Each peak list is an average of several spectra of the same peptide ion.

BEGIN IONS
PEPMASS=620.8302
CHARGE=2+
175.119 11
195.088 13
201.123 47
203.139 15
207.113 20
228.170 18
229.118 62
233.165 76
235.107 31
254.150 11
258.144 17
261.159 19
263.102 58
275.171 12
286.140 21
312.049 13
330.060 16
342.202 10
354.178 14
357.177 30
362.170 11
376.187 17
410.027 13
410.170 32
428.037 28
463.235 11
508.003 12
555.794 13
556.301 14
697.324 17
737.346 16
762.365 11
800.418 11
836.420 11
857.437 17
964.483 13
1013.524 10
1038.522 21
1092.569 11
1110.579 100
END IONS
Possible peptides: {"DLLGATNPANALA": "fairly confident, 90%"}
Assigned peaks: y(2) at 203.139; b(2) at 229.118; b(3) at 342.202; b(11) at 1038.522; b(9)-NH3 at 836.420; a(2) at 201.123; internal PANA at 354.178

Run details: The sample was sourced from Escherichia coli. Dissociation method: HCD.